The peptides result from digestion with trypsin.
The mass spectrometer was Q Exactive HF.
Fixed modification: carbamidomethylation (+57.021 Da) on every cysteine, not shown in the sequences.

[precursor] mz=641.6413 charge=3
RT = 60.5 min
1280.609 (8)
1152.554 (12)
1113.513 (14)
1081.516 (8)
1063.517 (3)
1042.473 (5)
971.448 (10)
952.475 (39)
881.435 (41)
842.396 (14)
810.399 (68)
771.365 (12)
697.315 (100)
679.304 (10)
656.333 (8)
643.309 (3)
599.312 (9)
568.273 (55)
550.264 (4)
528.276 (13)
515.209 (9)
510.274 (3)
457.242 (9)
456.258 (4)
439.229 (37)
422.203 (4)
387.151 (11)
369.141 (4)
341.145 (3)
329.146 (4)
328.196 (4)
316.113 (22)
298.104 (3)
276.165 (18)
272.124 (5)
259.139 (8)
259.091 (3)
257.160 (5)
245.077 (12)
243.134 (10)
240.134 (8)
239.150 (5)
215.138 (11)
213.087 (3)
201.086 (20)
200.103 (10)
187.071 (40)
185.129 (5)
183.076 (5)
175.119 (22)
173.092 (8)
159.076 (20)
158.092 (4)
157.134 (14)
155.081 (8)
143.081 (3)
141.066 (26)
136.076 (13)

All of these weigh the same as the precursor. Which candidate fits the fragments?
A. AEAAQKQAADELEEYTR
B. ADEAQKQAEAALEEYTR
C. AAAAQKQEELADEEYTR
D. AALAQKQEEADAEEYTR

Final answer: B, ADEAQKQAEAALEEYTR. The matched b and y ions number 10 for A, 21 for B, 6 for C and 6 for D.

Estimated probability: 99%
Assignments:
  175.119 y1 +R
  276.165 y2 +T
  439.229 y3 +Y
  568.273 y4 +E
  697.315 y5 +E
  810.399 y6 +L
  881.435 y7 +A
  952.475 y8 +A
  1081.516 y9 +E
  1152.554 y10 +A
  1280.609 y11 +Q
  187.071 b2 +AD
  316.113 b3 +E
  387.151 b4 +A
  515.209 b5 +Q
  643.309 b6 +K
  771.365 b7 +Q
  842.396 b8 +A
  971.448 b9 +E
  1042.473 b10 +A
  1113.513 b11 +A
  158.092 y1-NH3
  259.139 y2-NH3
  422.203 y3-NH3
  550.264 y4-H2O
  679.304 y5-H2O
  1063.517 y9-H2O
  298.104 b3-H2O
  369.141 b4-H2O
  159.076 a2
  143.081 int AA
  157.134 int AL-CO
  173.092 int EA-CO
  183.076 int EA-H2O
  185.129 int AL
  200.103 int AQ
  201.086 int EA
  215.138 int LE-CO
  243.134 int LE
  245.077 int DE
  257.160 int QK
  259.091 int EE
  272.124 int AEA
  328.196 int AQK
  329.146 int EAQ
  456.258 int AQKQ
  457.242 int EAQK
  136.076 immonium Y